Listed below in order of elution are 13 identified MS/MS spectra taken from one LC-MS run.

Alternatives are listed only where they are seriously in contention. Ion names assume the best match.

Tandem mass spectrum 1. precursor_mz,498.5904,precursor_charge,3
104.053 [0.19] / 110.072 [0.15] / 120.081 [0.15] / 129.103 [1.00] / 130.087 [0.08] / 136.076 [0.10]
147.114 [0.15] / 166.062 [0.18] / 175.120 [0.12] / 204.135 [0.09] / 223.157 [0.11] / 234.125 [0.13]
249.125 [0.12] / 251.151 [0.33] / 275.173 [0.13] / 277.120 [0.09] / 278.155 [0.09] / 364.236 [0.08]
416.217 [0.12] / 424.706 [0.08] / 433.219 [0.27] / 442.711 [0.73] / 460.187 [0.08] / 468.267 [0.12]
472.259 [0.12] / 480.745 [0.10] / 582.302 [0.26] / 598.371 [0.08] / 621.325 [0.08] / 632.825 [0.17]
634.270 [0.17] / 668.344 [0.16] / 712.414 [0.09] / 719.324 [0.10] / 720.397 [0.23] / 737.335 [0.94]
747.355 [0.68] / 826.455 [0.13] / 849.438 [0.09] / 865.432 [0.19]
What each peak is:
| m/z | ion |
|---|---|
| 175.12 | y1 +R |
| 472.26 | y10++ |
| 582.30 | y12++ +GY |
| 632.83 | y13++ +T |
| 668.34 | y14++ +A |
| 136.08 | Y immonium |
Assignment: ASATGYGSRPSGGGLR, 0.90
Calculated monoisotopic mass: 1492.7383 Da
Protein: Nickel insertion protein (DVU_2772, Q727T2)
Position in protein: 212-227
Species: Nitratidesulfovibrio vulgaris
Neutral mass: 1492.749 Da
Order not fixed by the main ion series: A1-S2, G5-Y6, G7-L15

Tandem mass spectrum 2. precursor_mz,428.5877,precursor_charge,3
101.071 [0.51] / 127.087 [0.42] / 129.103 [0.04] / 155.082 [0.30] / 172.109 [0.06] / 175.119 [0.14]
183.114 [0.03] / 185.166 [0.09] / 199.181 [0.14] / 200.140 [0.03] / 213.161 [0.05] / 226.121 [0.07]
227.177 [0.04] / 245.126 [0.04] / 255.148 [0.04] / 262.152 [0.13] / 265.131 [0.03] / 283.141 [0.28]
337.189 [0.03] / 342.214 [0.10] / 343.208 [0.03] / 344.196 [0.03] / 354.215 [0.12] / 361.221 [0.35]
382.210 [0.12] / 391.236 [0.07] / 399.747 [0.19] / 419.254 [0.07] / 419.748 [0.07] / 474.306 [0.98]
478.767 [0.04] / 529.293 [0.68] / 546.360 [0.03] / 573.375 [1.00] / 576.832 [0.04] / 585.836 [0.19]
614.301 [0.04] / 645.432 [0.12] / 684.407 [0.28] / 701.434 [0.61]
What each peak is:
| m/z | ion |
|---|---|
| 175.12 | y1 +R |
| 478.77 | y8++ |
| 529.29 | y9++ +T |
| 585.84 | y10++ +I |
| 227.18 | b2 +II |
| 576.83 | y10-H2O++ |
| 199.18 | a2 |
Assignment: IITATNRPLER, 0.90
Calculated monoisotopic mass: 1282.7357 Da
Protein: HTH-type transcriptional regulatory protein TyrR (DVU_0569, Q72EK9)
Position in protein: 346-356
Species: Nitratidesulfovibrio vulgaris
Neutral mass: 1282.741 Da
Order not fixed by the main ion series: A4-E10
Looks chimeric with: GPQVIVSR [z=2] - b2 155.08, y2 262.15, b3 283.14, y3 361.22, b4 382.21, y4 474.31, y5 573.38, y6 701.43

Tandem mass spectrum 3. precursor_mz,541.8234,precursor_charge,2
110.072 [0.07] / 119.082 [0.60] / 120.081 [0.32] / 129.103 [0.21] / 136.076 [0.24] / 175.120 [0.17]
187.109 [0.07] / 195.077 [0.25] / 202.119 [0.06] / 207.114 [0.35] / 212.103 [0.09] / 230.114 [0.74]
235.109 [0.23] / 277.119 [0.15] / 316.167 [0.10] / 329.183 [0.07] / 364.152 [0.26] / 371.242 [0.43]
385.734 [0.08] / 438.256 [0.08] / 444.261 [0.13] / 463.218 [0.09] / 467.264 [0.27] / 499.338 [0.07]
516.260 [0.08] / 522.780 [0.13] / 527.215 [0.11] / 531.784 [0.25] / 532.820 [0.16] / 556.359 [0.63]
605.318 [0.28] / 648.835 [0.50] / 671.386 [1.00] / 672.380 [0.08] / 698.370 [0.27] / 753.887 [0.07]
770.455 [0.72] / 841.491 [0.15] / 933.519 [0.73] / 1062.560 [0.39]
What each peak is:
| m/z | ion |
|---|---|
| 175.12 | y1 +R |
| 444.26 | y4 +PTA |
| 671.39 | y6 +QV |
| 770.46 | y7 +V |
| 385.73 | y7++ |
| 841.49 | y8 +A |
| 532.82 | p-H2O++ |
Assignment: QLAVQVPTAR, 0.99
Calculated monoisotopic mass: 1081.6244 Da
Protein: Methyl-coenzyme M reductase subunit beta (mcrB, Q6LWZ9)
Position in protein: 111-120
Species: Methanococcus maripaludis
Neutral mass: 1081.632 Da
Order not fixed by the main ion series: Q1-L2, Q5-V6, P7-A9
Looks chimeric with: TQVSFEYVDGKPVR [z=3] - b2 230.11, b3 329.18, y3 371.24, y4 499.34, y5 556.36, y8 933.52, y9 1062.56

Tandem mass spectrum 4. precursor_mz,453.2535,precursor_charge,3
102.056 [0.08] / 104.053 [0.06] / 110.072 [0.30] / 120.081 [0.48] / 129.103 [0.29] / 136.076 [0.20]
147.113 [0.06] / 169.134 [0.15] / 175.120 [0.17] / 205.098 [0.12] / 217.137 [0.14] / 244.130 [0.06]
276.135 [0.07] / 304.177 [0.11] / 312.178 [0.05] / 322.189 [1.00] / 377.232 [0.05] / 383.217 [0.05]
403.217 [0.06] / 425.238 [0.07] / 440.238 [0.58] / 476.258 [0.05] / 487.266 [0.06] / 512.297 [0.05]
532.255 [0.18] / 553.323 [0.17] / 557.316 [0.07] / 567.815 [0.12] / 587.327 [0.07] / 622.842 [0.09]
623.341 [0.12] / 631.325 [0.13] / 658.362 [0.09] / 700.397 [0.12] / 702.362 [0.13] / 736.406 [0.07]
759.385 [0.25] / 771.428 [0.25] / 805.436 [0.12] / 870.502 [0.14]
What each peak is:
| m/z | ion |
|---|---|
| 175.12 | y1 +R |
| 312.18 | y2 +H |
| 383.22 | y3 +A |
| 440.24 | y4 +G |
| 553.32 | y5 +L |
| 700.40 | y6 +F |
| 771.43 | y7 +A |
| 870.50 | y8 +V |
| 557.32 | y10++ +DK |
| 622.84 | y11++ +M |
| 587.33 | b5 |
| 658.36 | b6 +A |
| 805.44 | b7 +F |
| 403.22 | b7++ |
| 217.14 | a2 |
| 244.13 | DK internal |
| 104.05 | M immonium |
| 110.07 | H immonium |
| 120.08 | F immonium |
| 623.34 | y11++ 13C |
Assignment: LMDKVAFLGAHR, 0.99
Calculated monoisotopic mass: 1356.7336 Da
Protein: Xylose isomerase domain protein TIM barrel (DVU_0455, Q72EW3)
Position in protein: 96-107
Species: Nitratidesulfovibrio vulgaris
Neutral mass: 1356.739 Da
Order not fixed by the main ion series: D3-K4

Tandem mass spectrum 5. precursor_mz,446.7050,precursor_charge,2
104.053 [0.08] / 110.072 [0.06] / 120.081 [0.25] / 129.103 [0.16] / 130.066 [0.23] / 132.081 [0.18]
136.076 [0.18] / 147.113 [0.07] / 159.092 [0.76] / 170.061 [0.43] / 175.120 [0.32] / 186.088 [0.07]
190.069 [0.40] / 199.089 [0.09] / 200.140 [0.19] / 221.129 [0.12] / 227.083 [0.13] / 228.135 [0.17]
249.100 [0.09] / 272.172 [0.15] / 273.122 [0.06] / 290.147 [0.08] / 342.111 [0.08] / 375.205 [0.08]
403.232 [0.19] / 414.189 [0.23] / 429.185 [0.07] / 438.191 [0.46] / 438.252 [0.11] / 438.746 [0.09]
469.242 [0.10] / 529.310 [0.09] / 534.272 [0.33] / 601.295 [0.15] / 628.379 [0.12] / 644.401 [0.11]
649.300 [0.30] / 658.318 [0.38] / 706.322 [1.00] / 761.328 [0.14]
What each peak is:
| m/z | ion |
|---|---|
| 175.12 | y1 +R |
| 290.15 | y2 +D |
| 403.23 | y3 +L |
| 534.27 | y4 +M |
| 649.30 | y5 +D |
| 706.32 | y6 +G |
| 273.12 | y2-NH3 |
| 438.19 | p-NH3++ |
| 104.05 | M immonium |
| 159.09 | W immonium |
Assignment: WGDMLDR, 0.99
Calculated monoisotopic mass: 891.3909 Da
Protein: DNA polymerase I (polA, Q72ES3)
Position in protein: 575-581
Species: Nitratidesulfovibrio vulgaris
Neutral mass: 891.395 Da
Order not fixed by the main ion series: none

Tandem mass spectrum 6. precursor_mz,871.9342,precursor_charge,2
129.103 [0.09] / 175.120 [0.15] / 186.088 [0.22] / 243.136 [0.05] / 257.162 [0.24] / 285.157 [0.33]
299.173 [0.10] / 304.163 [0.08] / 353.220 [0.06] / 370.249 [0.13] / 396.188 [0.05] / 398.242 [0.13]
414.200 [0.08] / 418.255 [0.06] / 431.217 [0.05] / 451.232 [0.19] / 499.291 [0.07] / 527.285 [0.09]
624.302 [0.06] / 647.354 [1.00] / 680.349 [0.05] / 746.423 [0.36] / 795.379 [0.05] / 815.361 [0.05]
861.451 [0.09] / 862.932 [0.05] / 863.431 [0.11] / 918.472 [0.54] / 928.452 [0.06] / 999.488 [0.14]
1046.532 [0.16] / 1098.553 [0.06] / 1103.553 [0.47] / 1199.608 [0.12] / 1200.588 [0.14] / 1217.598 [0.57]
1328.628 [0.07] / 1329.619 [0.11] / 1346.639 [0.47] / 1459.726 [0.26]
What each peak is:
| m/z | ion |
|---|---|
| 175.12 | y1 +R |
| 418.26 | y3 +SR |
| 680.35 | y5 +FD |
| 795.38 | y6 +D |
| 862.93 | p-H2O++ |
| 863.43 | p-NH3++ |
Assignment: MKFLVVDDDFDSRR, 0.90
Calculated monoisotopic mass: 1741.8458 Da
Protein: Response regulator (DVU_1427, Q72C57)
Position in protein: 1-14
Species: Nitratidesulfovibrio vulgaris
Neutral mass: 1741.854 Da
Order not fixed by the main ion series: M1-D8, F10-D11, S12-R13
Looks chimeric with: GGAVLENGQGDVPVFER [z=2] - b3 186.09, b4 285.16, y2 304.16, b5 398.24, y3 451.23, b6 527.29, y5 647.35, y6 746.42, y7 861.45, y8 918.47, y9 1046.53, y10 1103.55, y11 1217.60, y12 1346.64, y13 1459.73

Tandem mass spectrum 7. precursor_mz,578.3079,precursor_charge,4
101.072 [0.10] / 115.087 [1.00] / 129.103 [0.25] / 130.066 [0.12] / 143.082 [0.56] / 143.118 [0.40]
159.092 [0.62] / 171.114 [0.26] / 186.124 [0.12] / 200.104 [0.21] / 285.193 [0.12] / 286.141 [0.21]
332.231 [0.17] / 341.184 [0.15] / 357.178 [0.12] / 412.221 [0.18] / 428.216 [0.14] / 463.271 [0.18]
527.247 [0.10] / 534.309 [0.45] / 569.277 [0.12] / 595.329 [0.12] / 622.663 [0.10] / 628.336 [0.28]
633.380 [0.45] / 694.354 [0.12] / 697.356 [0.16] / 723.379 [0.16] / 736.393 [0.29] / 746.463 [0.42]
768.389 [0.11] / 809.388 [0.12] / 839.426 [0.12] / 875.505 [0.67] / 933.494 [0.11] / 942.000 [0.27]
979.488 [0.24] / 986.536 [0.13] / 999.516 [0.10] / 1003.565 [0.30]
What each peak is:
| m/z | ion |
|---|---|
| 332.23 | y3 +GKK |
| 463.27 | y4 +M |
| 534.31 | y5 +A |
| 633.38 | y6 +V |
| 746.46 | y7 +L |
| 875.51 | y8 +E |
| 1003.57 | y9 +Q |
| 595.33 | y10++ +W |
| 736.39 | y13++ +PAN |
| 942.00 | y17++ |
| 628.34 | y17+++ |
| 999.52 | y18++ +D |
| 723.38 | y20+++ +GL |
| 143.08 | b2 +AA |
| 200.10 | b3 +G |
| 428.22 | b5 +LD |
| 768.39 | b8 +PDK |
| 839.43 | b9 +A |
| 129.10 | y1-H2O |
| 986.54 | y9-NH3 |
| 933.49 | y17-NH3++ |
| 115.09 | a2 |
| 143.12 | GL-CO internal |
| 171.11 | GL internal |
| 186.12 | GK internal |
| 286.14 | GLD internal |
| 341.18 | PDK internal |
| 357.18 | AGLD internal |
| 412.22 | PDKA internal |
| 101.07 | Q immonium |
| 159.09 | W immonium |
Assignment: AAGLDPDKAPANWQELVAMGKK, 0.99
Calculated monoisotopic mass: 2309.1838 Da
Protein: ABC transporter, periplasmic substrate-binding protein (DVU_3162, Q725I7)
Position in protein: 161-182
Species: Nitratidesulfovibrio vulgaris
Neutral mass: 2309.202 Da
Order not fixed by the main ion series: P6-K8, P10-N12, G20-K22

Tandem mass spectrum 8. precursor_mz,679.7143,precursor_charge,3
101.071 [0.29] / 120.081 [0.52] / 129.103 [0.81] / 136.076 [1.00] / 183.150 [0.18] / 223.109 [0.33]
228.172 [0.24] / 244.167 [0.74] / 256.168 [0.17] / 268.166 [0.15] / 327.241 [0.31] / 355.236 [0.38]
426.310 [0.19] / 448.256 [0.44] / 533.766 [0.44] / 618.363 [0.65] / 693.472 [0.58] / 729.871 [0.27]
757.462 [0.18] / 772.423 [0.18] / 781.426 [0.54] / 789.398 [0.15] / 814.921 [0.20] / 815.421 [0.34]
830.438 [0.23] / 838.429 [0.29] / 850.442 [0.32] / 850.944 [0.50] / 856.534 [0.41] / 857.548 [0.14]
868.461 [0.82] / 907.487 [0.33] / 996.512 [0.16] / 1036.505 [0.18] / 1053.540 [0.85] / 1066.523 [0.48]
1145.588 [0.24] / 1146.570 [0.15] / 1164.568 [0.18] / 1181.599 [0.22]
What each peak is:
| m/z | ion |
|---|---|
| 244.17 | y2 +PK |
| 448.26 | y4 +GF |
| 618.36 | y6 +GI |
| 781.43 | y7 +Y |
| 868.46 | y8 +S |
| 996.51 | y9 +Q |
| 1053.54 | y10 +G |
| 1181.60 | y11 +Q |
| 228.17 | b2 +VK |
| 327.24 | b3 +V |
| 426.31 | b4 +V |
| 693.47 | b7 +GPL |
| 856.53 | b8 +Y |
| 129.10 | y1-H2O |
| 850.44 | y8-H2O |
| 1036.51 | y10-NH3 |
| 1164.57 | y11-NH3 |
| 256.17 | VVG internal |
| 268.17 | GPL internal |
| 101.07 | Q immonium |
| 120.08 | F immonium |
| 136.08 | Y immonium |
Assignment: VKVVGPLYQGQSYGIGFPK, 0.99
Calculated monoisotopic mass: 2036.1095 Da
Protein: Glutamine ABC transporter, periplasmic glutamine-binding protein (glnH, Q72FV6)
Position in protein: 195-213
Species: Nitratidesulfovibrio vulgaris
Neutral mass: 2036.121 Da
Order not fixed by the main ion series: V1-K2, G5-L7, G14-I15, G16-F17, P18-K19

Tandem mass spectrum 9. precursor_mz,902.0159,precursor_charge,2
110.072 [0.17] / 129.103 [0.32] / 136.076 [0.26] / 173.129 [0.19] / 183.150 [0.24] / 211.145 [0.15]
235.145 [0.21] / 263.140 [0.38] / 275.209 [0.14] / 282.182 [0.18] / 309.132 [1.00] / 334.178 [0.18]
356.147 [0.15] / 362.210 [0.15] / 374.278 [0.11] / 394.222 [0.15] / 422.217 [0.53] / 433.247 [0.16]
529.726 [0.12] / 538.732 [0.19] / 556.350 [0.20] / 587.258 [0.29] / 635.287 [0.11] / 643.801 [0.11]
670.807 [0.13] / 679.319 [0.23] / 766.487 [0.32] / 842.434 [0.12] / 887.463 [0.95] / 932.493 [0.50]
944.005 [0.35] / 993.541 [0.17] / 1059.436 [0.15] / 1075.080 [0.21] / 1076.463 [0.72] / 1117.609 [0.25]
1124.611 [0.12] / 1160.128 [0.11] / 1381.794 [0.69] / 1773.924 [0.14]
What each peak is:
| m/z | ion |
|---|---|
| 556.35 | y5 |
| 766.49 | y7 +PL |
| 1381.79 | y13 |
| 309.13 | b3 +NGH |
| 422.22 | b4 +I |
| 129.10 | y1-H2O |
| 394.22 | a4 |
| 110.07 | H immonium |
| 136.08 | Y immonium |
Assignment: NGHIPGAYNIPLPQLAK, 0.90
Calculated monoisotopic mass: 1801.9839 Da
Protein: Rhodanese-like domain protein (DVU_1368, Q72CB5)
Position in protein: 470-486
Species: Nitratidesulfovibrio vulgaris
Neutral mass: 1802.017 Da
Order not fixed by the main ion series: N1-H3, P5-I10, P11-L12, P13-K17

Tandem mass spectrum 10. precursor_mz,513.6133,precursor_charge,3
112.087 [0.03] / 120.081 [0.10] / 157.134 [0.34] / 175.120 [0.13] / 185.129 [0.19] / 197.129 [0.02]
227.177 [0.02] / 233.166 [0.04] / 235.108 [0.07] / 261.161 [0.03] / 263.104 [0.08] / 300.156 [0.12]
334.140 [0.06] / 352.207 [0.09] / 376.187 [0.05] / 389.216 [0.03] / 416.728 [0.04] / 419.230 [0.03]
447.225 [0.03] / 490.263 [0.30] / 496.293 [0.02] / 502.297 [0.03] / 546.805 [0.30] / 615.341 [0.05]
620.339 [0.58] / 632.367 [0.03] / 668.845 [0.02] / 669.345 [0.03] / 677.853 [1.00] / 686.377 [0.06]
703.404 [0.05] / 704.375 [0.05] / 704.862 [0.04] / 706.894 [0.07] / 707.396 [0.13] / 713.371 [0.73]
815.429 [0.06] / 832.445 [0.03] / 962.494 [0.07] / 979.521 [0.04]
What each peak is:
| m/z | ion |
|---|---|
| 175.12 | y1 +R |
| 632.37 | y5 |
| 703.40 | y6 +A |
| 352.21 | y6++ |
| 832.45 | y7 +E |
| 416.73 | y7++ |
| 979.52 | y8 +F |
| 490.26 | y8++ |
| 546.81 | y9++ +L |
| 620.34 | y10++ +F |
| 677.85 | y11++ +D |
| 713.37 | y12++ +A |
| 185.13 | b2 +LA |
| 300.16 | b3 +D |
| 447.23 | b4 +F |
| 615.34 | y5-NH3 |
| 686.38 | y6-NH3 |
| 815.43 | y7-NH3 |
| 962.49 | y8-NH3 |
| 668.85 | y11-H2O++ |
| 669.35 | y11-NH3++ |
| 704.86 | y12-NH3++ |
| 157.13 | a2 |
| 419.23 | a4 |
| 233.17 | FL-CO internal |
| 235.11 | DF-CO internal |
| 261.16 | FL internal |
| 263.10 | DF internal |
| 334.14 | ADF internal |
| 376.19 | DFL internal |
| 112.09 | R-NH3 immonium |
| 120.08 | F immonium |
Assignment: LADFLFEAGMLRR, 0.99
Calculated monoisotopic mass: 1537.8075 Da
Protein: 5'-deoxynucleotidase (DVU_2436, Q729B5)
Position in protein: 19-31
Species: Nitratidesulfovibrio vulgaris
Neutral mass: 1537.818 Da
Order not fixed by the main ion series: G9-R12

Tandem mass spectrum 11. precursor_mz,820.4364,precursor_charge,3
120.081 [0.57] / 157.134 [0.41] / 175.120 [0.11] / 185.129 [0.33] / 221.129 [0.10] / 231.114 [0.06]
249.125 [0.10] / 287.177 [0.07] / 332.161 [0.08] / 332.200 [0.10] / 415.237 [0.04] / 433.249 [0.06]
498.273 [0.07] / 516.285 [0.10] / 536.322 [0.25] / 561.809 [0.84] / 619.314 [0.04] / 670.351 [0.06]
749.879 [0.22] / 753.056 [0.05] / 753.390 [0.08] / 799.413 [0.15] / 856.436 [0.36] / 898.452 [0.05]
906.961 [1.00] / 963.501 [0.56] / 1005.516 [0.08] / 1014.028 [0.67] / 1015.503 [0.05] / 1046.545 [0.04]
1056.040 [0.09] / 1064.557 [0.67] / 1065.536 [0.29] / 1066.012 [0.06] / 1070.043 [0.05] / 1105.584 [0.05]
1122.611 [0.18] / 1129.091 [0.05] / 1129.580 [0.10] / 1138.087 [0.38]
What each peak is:
| m/z | ion |
|---|---|
| 175.12 | y1 +R |
| 536.32 | y4 +VYV |
| 1122.61 | y9 |
| 561.81 | y9++ |
| 749.88 | y12++ +NFD |
| 799.41 | y13++ +V |
| 856.44 | y14++ +N |
| 906.96 | y15++ +T |
| 963.50 | y16++ +L |
| 1014.03 | y17++ +T |
| 1064.56 | y18++ +T |
| 1138.09 | y19++ +F |
| 185.13 | b2 +AL |
| 332.20 | b3 +F |
| 433.25 | b4 +T |
| 1105.58 | y9-NH3 |
| 898.45 | y15-NH3++ |
| 1005.52 | y17-NH3++ |
| 1056.04 | y18-NH3++ |
| 1129.58 | y19-NH3++ |
| 415.24 | b4-H2O |
| 516.29 | b5-H2O |
| 157.13 | a2 |
| 221.13 | FT-CO internal |
| 231.11 | FT-H2O internal |
| 249.13 | FT internal |
| 120.08 | F immonium |
Assignment: ALFTTLTNVNFDPARFDVYVR, 0.99
Calculated monoisotopic mass: 2458.2645 Da
Protein: Hydroxylamine reductase (hcp, A0A0H3A6S9)
Position in protein: 94-114
Species: Nitratidesulfovibrio vulgaris
Neutral mass: 2458.287 Da
Order not fixed by the main ion series: A1-L2, N10-D12, P13-D17, V18-V20

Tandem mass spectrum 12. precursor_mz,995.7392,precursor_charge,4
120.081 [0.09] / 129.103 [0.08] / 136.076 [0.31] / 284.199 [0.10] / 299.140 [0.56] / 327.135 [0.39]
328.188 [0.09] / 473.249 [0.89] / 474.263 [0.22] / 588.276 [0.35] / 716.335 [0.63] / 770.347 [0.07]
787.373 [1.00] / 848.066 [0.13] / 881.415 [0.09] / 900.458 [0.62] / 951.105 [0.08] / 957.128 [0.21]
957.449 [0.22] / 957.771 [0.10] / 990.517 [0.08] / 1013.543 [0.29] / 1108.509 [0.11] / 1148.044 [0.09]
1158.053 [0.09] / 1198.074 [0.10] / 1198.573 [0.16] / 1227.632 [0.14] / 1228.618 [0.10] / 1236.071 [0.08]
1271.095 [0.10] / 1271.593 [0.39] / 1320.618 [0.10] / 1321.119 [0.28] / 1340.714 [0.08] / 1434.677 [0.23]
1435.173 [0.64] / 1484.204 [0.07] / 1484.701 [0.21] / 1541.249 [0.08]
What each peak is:
| m/z | ion |
|---|---|
| 473.25 | y4 |
| 588.28 | y5 +D |
| 716.34 | y6 +Q |
| 787.37 | y7 +A |
| 900.46 | y8 +L |
| 1013.54 | y9 +L |
| 1227.63 | y11 +DV |
| 1340.71 | y12 +L |
| 327.14 | b2 +YY |
| 1320.62 | b24++ |
| 1434.68 | b26++ +LD |
| 1484.20 | b27++ +V |
| 770.35 | y7-NH3 |
| 299.14 | a2 |
| 284.20 | AVL internal |
| 328.19 | VLD internal |
| 120.08 | F immonium |
| 136.08 | Y immonium |
| 1321.12 | b24++ 13C |
| 1435.17 | b26++ 13C |
| 1484.70 | b27++ 13C |
Assignment: YYFTSESVTEGHPDKVADQISDAVLDVLLAQDPNSR, 0.90
Calculated monoisotopic mass: 3978.9123 Da
Protein: S-adenosylmethionine synthase (metK, Q729A3)
Position in protein: 8-43
Species: Nitratidesulfovibrio vulgaris
Neutral mass: 3978.928 Da
Order not fixed by the main ion series: F3-V24, P33-R36

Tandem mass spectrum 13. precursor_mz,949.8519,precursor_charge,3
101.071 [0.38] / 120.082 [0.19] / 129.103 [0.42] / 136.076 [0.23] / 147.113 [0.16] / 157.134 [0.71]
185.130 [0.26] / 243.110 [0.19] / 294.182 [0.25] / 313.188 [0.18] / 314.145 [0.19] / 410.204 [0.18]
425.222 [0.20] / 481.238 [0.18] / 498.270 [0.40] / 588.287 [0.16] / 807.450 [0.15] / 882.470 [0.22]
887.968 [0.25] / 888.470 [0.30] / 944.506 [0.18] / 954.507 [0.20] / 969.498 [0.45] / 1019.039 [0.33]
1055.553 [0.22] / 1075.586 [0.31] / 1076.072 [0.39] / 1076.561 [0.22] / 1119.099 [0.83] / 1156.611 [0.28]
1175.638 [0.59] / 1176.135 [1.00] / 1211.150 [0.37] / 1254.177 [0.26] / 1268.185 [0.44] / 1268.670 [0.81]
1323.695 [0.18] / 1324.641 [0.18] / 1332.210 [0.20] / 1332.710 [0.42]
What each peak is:
| m/z | ion |
|---|---|
| 147.11 | y1 +K |
| 294.18 | y2 +F |
| 425.22 | y3 +M |
| 588.29 | y4 +Y |
| 887.97 | y15++ |
| 969.50 | y16++ +Y |
| 1019.04 | y17++ +V |
| 1075.59 | y18++ +L |
| 1119.10 | y19++ +S |
| 1175.64 | y20++ +L |
| 1211.15 | y21++ +A |
| 1268.19 | y22++ +N |
| 1332.21 | y23++ +Q |
| 888.47 | y23+++ |
| 185.13 | b2 +AI |
| 313.19 | b3 +Q |
| 498.27 | b5 +NA |
| 129.10 | y1-H2O |
| 1323.70 | y23-NH3++ |
| 410.20 | b4-NH3 |
| 481.24 | b5-NH3 |
| 1268.67 | b23-H2O++ |
| 157.13 | a2 |
| 243.11 | QN internal |
| 314.15 | QNA internal |
| 101.07 | Q immonium |
| 120.08 | F immonium |
| 136.08 | Y immonium |
| 1176.14 | y20++ 13C |
| 1332.71 | y23++ 13C |
Assignment: AIQNALSLVYGLRIPSDIYATYMFK, 0.99
Calculated monoisotopic mass: 2846.5041 Da
Protein: ATPase domain protein (DVU_1109, Q72D22)
Position in protein: 198-222
Species: Nitratidesulfovibrio vulgaris
Neutral mass: 2846.534 Da
Order not fixed by the main ion series: A1-I2, G11-T21

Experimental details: The study's record names Nitratidesulfovibrio vulgaris str. Hildenborough and Methanococcus maripaludis S2. Recorded for this sample: material: whole cells; medium: CCMA medium, anaerobic, 37 °C; time: stationary phase. Digestion enzyme: trypsin. Measured on Orbitrap Exploris 480 (HCD).